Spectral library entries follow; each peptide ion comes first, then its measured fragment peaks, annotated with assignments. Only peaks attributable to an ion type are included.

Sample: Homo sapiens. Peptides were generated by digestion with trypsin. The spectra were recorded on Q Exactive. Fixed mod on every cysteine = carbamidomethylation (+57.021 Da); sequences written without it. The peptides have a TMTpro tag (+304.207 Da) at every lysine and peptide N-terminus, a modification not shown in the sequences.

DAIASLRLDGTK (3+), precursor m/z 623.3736
moz: 305.213 | ab: 27 | label: cleaved tag; moz: 420.244 | ab: 39 | label: b1; moz: 451.318 | ab: 63 | label: y1; moz: 491.275 | ab: 10 | label: b2; moz: 552.364 | ab: 8 | label: y2; moz: 604.361 | ab: 18 | label: b3; moz: 609.387 | ab: 100 | label: y3; moz: 630.365 | ab: 32 | label: b9^2; moz: 675.397 | ab: 12 | label: b4; moz: 724.413 | ab: 11 | label: y4;
moz: 762.430 | ab: 22 | label: b5; moz: 837.496 | ab: 15 | label: y5
Confidence: 99%

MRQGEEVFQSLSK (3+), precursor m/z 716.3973
moz: 305.214 | ab: 14 | label: cleaved tag; moz: 451.319 | ab: 41 | label: y1; moz: 518.267 | ab: 4 | label: b6^2; moz: 538.351 | ab: 100 | label: y2; moz: 651.435 | ab: 32 | label: y3; moz: 705.359 | ab: 12 | label: b9^2; moz: 738.466 | ab: 75 | label: y4; moz: 849.497 | ab: 14 | label: y5-NH3; moz: 866.525 | ab: 9 | label: y5; moz: 1013.590 | ab: 20 | label: y6;
moz: 1018.494 | ab: 12 | label: b6-NH3; moz: 1035.517 | ab: 23 | label: b6; moz: 1134.586 | ab: 22 | label: b7; moz: 1281.654 | ab: 39 | label: b8
Confidence: 99%

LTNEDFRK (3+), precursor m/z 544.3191
moz: 377.748 | ab: 8 | label: y3^2; moz: 418.298 | ab: 12 | label: b1; moz: 451.316 | ab: 12 | label: y1; moz: 519.345 | ab: 5 | label: b2; moz: 633.388 | ab: 4 | label: b3; moz: 762.427 | ab: 7 | label: b4; moz: 877.458 | ab: 100 | label: b5
Confidence: 99%

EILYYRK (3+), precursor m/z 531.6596
moz: 305.212 | ab: 100 | label: cleaved tag; moz: 434.256 | ab: 36 | label: b1; moz: 451.320 | ab: 97 | label: y1; moz: 547.338 | ab: 30 | label: b2; moz: 590.398 | ab: 45 | label: y2-NH3; moz: 660.422 | ab: 46 | label: b3; moz: 753.457 | ab: 32 | label: y3-NH3; moz: 823.488 | ab: 60 | label: b4
Confidence: 99%

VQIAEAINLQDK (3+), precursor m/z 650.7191
moz: 272.124 | ab: 6 | label: AEA internal; moz: 299.172 | ab: 3 | label: AIN internal; moz: 305.212 | ab: 7 | label: cleaved tag; moz: 314.169 | ab: 2 | label: IAE internal; moz: 404.281 | ab: 9 | label: b1; moz: 412.253 | ab: 2 | label: AINL internal; moz: 451.320 | ab: 52 | label: y1; moz: 515.315 | ab: 3 | label: b2-NH3; moz: 532.340 | ab: 37 | label: b2; moz: 566.345 | ab: 60 | label: y2;
moz: 617.428 | ab: 2 | label: a3; moz: 645.424 | ab: 44 | label: b3; moz: 677.375 | ab: 16 | label: y3-NH3; moz: 694.403 | ab: 59 | label: y3; moz: 716.460 | ab: 29 | label: b4; moz: 807.486 | ab: 24 | label: y4; moz: 845.502 | ab: 50 | label: b5; moz: 904.503 | ab: 10 | label: y5-NH3; moz: 916.539 | ab: 100 | label: b6; moz: 921.528 | ab: 36 | label: y5;
moz: 1029.621 | ab: 24 | label: b7; moz: 1143.665 | ab: 8 | label: b8
Confidence: 99%

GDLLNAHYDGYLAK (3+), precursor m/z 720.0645
moz: 305.214 | ab: 6 | label: cleaved tag; moz: 416.157 | ab: 3 | label: HYD internal; moz: 451.319 | ab: 41 | label: y1; moz: 477.257 | ab: 18 | label: b2; moz: 513.287 | ab: 9 | label: b7^2; moz: 522.359 | ab: 58 | label: y2; moz: 594.821 | ab: 4 | label: b8^2; moz: 635.440 | ab: 40 | label: y3; moz: 652.333 | ab: 8 | label: b9^2; moz: 680.845 | ab: 8 | label: b10^2;
moz: 703.430 | ab: 26 | label: b4; moz: 714.061 | ab: 3 | label: precursor-H2O^3; moz: 762.376 | ab: 8 | label: b11^2; moz: 798.504 | ab: 16 | label: y4; moz: 817.473 | ab: 41 | label: b5; moz: 818.918 | ab: 10 | label: b12^2; moz: 855.525 | ab: 45 | label: y5; moz: 860.516 | ab: 4 | label: a6; moz: 888.510 | ab: 100 | label: b6; moz: 970.552 | ab: 59 | label: y6;
moz: 1133.616 | ab: 53 | label: y7
Confidence: 99%